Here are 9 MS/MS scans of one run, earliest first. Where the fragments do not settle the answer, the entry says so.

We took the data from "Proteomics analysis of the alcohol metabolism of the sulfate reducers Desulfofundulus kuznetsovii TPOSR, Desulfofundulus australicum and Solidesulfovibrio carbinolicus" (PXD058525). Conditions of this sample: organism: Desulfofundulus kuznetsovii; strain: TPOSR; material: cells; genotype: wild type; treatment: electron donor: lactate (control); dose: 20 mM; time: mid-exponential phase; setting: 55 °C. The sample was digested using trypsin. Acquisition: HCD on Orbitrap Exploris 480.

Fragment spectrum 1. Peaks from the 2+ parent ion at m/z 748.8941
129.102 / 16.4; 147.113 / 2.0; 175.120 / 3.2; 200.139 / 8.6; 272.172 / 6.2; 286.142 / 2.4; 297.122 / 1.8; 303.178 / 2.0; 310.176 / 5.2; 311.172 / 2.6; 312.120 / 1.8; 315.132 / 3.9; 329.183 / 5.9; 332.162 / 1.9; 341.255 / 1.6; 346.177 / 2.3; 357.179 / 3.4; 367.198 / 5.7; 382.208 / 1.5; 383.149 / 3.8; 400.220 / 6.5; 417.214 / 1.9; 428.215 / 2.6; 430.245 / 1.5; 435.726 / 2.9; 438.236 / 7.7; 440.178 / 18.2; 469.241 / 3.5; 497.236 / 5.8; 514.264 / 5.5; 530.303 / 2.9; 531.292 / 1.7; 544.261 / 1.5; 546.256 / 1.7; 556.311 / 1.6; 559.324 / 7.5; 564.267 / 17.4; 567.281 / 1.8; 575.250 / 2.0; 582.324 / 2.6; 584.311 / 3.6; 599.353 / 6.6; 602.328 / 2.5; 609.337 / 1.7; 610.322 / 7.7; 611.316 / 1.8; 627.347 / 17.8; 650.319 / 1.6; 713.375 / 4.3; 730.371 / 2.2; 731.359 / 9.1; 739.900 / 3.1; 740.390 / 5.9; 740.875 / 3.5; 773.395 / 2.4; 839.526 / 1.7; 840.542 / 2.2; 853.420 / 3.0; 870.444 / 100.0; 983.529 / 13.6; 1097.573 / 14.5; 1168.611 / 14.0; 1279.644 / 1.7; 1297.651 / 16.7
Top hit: AKEANIPNENIQR 99%
Explained peaks:
175.12	y1
200.14	b2
297.12	int(EAN-H2O)
303.18	y2
311.17	b3-H2O
315.13	int(EAN)
329.18	b3
357.18	int(ENI)
382.21	b4-H2O
400.22	b4
428.22	int(EANI)
435.73	y7++
497.24	b5-NH3
514.26	b5
530.30	y4
599.35	a6
609.34	b6-H2O
610.32	b6-NH3
627.35	b6
713.38	y12++
740.39	p-NH3++
773.40	y6
853.42	y7-NH3
870.44	y7
983.53	y8
1097.57	y9
1168.61	y10
1279.64	y11-H2O
1297.65	y11

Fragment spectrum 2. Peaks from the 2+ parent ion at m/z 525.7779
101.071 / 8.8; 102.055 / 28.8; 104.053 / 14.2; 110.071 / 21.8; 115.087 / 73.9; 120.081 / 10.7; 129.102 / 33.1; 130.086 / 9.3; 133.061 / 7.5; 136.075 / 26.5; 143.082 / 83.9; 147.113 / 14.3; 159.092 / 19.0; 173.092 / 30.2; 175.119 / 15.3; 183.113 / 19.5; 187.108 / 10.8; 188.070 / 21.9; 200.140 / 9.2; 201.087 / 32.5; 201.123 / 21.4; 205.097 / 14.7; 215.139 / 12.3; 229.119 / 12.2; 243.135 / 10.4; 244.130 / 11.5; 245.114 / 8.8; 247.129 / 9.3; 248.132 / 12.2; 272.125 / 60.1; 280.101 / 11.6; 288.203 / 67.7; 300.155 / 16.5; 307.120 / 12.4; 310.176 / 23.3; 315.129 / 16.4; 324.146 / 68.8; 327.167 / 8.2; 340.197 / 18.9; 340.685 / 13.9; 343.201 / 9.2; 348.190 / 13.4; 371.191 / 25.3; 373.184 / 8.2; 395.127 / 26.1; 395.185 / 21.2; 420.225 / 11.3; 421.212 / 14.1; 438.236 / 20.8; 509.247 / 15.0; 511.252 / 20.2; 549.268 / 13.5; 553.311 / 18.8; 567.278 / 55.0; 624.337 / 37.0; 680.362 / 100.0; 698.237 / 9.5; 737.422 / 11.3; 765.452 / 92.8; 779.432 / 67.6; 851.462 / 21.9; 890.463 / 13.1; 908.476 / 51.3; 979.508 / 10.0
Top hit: AAEVLEQYK 99%
Explained peaks:
101.07	imm(Q)
102.06	imm(E)
115.09	a2
129.10	y1-H2O
130.09	y1-NH3
136.08	imm(Y)
143.08	b2
147.11	y1
173.09	int(AE-CO)
201.09	int(AE)
201.12	int(EV-CO)
215.14	int(LE-CO)
229.12	int(EV)
243.14	int(LE)
244.13	a3
272.13	b3
300.16	int(AEV)
310.18	y2
340.69	y5++
343.20	a4
371.19	b4
420.23	y3-H2O
421.21	y3-NH3
438.24	y3
549.27	y4-H2O
567.28	y4
680.36	y5
779.43	y6
890.46	y7-H2O
908.48	y7
979.51	y8

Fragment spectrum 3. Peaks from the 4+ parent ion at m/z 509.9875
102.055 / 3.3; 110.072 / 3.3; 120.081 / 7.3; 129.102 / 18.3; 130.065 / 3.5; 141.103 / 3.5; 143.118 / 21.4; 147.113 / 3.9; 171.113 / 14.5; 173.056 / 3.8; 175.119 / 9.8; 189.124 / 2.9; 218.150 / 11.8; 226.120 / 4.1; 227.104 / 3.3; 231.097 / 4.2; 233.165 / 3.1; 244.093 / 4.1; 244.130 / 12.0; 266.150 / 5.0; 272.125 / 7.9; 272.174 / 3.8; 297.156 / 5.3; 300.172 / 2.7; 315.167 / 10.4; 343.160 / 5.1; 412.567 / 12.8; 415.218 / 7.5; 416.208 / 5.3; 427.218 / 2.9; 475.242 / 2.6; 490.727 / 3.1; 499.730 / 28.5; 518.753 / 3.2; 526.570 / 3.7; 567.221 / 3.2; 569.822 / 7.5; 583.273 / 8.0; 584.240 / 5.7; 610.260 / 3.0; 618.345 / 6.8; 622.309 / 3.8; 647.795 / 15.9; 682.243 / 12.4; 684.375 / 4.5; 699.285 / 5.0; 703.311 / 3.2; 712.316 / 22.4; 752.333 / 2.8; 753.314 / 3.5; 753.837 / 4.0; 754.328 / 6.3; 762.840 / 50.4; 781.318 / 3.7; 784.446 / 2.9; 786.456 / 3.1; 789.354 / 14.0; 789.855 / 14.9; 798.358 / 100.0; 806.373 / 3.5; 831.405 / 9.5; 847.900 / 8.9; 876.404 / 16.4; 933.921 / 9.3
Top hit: not identified

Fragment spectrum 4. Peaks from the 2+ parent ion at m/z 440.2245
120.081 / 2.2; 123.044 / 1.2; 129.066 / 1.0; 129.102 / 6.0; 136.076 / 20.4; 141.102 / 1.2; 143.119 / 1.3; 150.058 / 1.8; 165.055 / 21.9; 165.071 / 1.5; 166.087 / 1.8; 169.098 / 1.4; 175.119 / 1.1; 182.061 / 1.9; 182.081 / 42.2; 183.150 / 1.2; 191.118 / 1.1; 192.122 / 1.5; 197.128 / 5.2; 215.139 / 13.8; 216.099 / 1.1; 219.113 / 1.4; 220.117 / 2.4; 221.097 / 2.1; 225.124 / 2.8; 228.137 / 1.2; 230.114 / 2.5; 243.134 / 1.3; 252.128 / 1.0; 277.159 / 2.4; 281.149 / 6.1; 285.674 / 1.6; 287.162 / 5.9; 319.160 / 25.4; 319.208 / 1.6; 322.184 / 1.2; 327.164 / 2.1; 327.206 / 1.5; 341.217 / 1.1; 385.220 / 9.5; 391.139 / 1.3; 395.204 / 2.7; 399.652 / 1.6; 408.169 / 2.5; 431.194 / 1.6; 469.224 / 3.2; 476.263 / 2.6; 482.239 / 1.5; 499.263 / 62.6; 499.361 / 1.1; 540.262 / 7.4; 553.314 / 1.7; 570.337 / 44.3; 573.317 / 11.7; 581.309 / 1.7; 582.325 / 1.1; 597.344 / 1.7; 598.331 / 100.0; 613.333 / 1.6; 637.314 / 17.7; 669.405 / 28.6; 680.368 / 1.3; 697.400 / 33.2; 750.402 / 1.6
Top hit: ELPAM(ox)FR 90%
Explained peaks:
120.08	imm(F)
175.12	y1
215.14	a2
225.12	b2-H2O
243.13	b2
287.16	y5-CH4SO++
319.16	y5++
322.18	y2
469.22	y3
476.26	y4-CH4SO
540.26	y4
573.32	y5-CH4SO
637.31	y5
750.40	y6

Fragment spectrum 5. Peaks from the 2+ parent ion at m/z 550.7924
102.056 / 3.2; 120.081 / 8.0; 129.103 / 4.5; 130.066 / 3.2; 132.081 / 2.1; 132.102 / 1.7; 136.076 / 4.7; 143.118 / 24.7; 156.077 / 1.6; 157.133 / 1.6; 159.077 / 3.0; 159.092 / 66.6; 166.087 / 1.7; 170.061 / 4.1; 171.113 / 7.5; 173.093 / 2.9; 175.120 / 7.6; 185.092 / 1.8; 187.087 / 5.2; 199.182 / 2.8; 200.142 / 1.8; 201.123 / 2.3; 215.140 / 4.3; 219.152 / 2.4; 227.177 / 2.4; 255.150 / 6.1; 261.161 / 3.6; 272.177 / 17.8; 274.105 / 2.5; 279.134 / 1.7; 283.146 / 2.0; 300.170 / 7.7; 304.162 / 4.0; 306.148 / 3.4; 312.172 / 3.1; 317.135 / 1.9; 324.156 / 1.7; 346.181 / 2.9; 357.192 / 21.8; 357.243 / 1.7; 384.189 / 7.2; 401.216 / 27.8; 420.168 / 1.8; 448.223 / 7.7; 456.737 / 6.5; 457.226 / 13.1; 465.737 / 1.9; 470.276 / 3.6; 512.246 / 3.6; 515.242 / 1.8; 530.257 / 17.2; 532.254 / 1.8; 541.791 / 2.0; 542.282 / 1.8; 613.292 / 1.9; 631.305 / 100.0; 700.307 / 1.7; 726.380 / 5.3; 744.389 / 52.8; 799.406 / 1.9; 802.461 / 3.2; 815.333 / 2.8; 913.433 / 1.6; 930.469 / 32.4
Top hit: GIWLTEPER 98%
Explained peaks:
102.06	imm(E)
143.12	a2
159.09	imm(W)
171.11	b2
175.12	y1
215.14	int(LT)
272.18	int(IW-CO)
300.17	int(IW)
304.16	y2
357.19	b3
384.19	y3-NH3
401.22	y3
456.74	y7-H2O++
457.23	y7-NH3++
465.74	y7++
470.28	b4
512.25	y4-H2O
530.26	y4
541.79	p-H2O++
542.28	p-NH3++
613.29	y5-H2O
631.31	y5
726.38	y6-H2O
744.39	y6
930.47	y7

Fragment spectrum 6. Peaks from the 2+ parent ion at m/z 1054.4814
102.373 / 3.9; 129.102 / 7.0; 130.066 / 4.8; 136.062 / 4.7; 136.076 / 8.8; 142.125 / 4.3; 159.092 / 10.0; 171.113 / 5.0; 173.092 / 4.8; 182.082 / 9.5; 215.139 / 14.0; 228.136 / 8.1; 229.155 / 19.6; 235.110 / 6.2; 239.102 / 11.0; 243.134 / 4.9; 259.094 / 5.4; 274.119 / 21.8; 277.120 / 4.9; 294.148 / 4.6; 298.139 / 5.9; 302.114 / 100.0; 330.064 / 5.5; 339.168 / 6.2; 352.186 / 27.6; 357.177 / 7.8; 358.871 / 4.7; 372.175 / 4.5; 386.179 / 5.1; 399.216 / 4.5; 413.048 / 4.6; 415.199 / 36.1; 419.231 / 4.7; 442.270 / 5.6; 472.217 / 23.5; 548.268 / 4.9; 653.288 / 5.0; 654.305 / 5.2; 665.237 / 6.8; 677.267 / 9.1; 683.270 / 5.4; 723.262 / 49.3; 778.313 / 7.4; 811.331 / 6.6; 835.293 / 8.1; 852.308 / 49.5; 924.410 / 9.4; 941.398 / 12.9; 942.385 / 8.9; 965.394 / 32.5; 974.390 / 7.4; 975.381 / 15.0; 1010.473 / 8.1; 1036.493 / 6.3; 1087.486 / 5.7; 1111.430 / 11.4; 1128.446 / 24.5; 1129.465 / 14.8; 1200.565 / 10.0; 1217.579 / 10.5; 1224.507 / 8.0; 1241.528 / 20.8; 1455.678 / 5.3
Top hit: no confident match

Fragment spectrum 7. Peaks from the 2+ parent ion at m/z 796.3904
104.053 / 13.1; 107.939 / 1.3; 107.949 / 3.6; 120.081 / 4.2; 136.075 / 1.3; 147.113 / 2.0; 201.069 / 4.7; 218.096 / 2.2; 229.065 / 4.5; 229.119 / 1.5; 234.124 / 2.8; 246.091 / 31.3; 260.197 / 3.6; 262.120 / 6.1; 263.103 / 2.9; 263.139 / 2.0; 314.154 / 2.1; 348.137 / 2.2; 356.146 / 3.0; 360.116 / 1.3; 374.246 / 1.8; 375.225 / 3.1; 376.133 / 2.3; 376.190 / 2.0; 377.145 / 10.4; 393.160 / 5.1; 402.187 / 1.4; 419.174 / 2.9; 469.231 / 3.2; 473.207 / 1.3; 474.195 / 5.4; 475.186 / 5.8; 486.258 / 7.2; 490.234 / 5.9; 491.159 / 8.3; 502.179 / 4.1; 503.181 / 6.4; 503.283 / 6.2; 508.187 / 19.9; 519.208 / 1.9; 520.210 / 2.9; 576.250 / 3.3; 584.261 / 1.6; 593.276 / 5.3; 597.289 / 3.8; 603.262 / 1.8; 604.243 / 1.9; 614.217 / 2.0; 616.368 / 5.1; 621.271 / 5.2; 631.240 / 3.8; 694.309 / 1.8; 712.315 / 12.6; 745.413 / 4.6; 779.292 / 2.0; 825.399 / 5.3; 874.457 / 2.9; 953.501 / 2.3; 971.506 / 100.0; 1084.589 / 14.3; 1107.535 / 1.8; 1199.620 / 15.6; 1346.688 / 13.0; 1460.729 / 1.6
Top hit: MNFDLPEELQDIK 99%
Explained peaks:
104.05	imm(M)
120.08	imm(F)
147.11	y1
218.10	a2
229.07	b2-NH3
229.12	int(DL)
234.12	int(NF-CO)
246.09	b2
260.20	y2
262.12	int(NF)
263.10	int(FD)
356.15	int(PEE)
375.23	y3
376.13	b3-NH3
376.19	int(FDL)
377.15	int(NFD)
393.16	b3
469.23	int(LPEE)
486.26	y8++
490.23	int(NFDL)
491.16	b4-NH3
503.28	y4
508.19	b4
593.28	a5
597.29	int(PEELQ)
603.26	b5-H2O
604.24	b5-NH3
616.37	y5
621.27	b5
712.32	int(PEELQD)
745.41	y6
874.46	y7
953.50	y8-H2O
971.51	y8
1084.59	y9
1199.62	y10
1346.69	y11
1460.73	y12

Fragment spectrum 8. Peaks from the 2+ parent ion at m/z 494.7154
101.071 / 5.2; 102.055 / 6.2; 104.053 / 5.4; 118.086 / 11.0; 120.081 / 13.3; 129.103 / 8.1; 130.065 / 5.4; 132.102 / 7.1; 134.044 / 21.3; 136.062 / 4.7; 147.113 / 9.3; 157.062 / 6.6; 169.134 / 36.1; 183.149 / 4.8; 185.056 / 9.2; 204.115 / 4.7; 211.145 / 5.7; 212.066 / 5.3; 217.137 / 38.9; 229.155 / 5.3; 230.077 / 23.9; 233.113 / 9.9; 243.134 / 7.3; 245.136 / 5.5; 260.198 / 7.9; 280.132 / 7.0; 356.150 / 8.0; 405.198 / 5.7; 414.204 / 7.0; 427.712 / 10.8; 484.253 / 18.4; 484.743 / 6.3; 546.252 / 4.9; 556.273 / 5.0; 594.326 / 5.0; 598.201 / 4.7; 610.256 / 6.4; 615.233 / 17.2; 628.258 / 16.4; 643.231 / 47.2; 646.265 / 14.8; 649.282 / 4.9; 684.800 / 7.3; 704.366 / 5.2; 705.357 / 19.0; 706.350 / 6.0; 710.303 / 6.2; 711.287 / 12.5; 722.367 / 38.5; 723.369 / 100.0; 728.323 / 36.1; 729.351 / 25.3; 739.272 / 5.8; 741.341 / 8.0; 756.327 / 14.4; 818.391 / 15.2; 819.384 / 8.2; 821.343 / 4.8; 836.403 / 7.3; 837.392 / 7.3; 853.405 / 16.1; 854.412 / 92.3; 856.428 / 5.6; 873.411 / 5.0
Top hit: no confident match

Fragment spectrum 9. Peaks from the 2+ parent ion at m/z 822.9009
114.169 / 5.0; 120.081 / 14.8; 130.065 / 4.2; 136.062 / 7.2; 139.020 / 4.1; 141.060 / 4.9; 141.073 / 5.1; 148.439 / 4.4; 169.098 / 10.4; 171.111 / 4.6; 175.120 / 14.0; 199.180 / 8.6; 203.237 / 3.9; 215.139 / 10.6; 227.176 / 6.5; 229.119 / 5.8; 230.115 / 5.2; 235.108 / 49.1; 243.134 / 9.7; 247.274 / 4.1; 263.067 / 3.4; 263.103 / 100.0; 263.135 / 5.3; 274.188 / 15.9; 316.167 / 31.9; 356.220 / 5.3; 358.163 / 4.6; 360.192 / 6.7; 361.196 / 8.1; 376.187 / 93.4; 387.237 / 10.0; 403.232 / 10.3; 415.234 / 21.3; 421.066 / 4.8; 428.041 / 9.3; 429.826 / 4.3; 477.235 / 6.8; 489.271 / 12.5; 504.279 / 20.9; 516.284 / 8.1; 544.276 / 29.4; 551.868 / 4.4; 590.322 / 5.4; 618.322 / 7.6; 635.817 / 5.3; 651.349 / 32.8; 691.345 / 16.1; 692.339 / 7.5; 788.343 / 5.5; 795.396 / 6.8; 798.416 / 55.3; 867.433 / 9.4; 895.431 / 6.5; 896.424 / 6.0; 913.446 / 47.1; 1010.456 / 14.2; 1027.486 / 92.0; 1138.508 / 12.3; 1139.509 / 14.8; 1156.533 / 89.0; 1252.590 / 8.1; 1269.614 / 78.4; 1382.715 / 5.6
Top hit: DFILENDFFTEVR 99%
Explained peaks:
120.08	imm(F)
175.12	y1
199.18	int(IL-CO)
215.14	int(LE-CO)
227.18	int(IL)
229.12	int(EV)
235.11	a2
243.13	int(LE)
263.10	b2
274.19	y2
356.22	int(ILE)
376.19	b3
403.23	y3
477.24	int(FTEV)
489.27	b4
504.28	y4
651.35	y5
798.42	y6
895.43	y7-H2O
896.42	y7-NH3
913.45	y7
1010.46	y8-NH3
1027.49	y8
1138.51	y9-H2O
1139.51	y9-NH3
1156.53	y9
1252.59	y10-NH3
1269.61	y10